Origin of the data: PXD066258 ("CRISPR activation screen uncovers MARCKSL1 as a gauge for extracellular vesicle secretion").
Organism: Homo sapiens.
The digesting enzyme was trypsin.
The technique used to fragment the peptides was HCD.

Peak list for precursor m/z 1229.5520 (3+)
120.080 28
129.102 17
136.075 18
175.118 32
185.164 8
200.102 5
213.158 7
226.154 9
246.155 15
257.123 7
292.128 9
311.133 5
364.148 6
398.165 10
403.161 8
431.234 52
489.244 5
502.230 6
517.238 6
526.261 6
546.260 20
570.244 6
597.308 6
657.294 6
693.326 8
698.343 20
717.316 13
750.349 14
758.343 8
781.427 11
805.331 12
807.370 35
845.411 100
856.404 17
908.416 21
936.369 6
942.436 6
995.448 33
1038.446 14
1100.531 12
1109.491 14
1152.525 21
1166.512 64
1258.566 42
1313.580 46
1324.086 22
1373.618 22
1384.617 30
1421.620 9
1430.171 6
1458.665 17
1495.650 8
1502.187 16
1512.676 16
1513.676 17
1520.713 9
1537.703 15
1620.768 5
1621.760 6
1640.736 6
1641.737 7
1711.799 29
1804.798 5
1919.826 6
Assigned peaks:
175.118,y1 +R
246.155,y2 +A
431.234,y4 +GQ
546.260,y5 +D
693.326,y6 +F
750.349,y7 +G
807.370,y8 +G
908.416,y9 +T
995.448,y10 +S
1109.491,y11 +N
1166.512,y12 +G
1313.580,y13 +F
657.294,y13 2+
1384.617,y14 +A
1512.676,y15 +Q
1640.736,y16 +Q
226.154,b2 +KP
526.261,b6
698.343,b8 +TA
845.411,b9 +F
1100.531,b12 +PGT
1620.768,b18
1495.650,y15-NH3
200.102,internal-QA
257.123,internal-QQ
292.128,internal-YQ
364.148,internal-TFD
398.165,internal-PGAGD
517.238,internal-PGTGGF
120.080,Imm-F
136.075,Imm-Y
1513.676,y15 isotope
1621.760,b18 isotope
1641.737,y16 isotope
Proposed peptides: {"KPGAGDTAFPGTGGFSATFDYQQAFGNSTGGFDGQAR at M+1": "uncertain, 60%", "KPGAGDTAFPGTGGFSATFDYQ[Deamidated]QAFGNSTGGFDGQAR": "outside chance, 15%", "anything else": "outside chance, 25%"}
The 1 Da shift has two readings: isotope or deamidation.
Precursor neutral mass: 3685.634 Da (M+1 peak)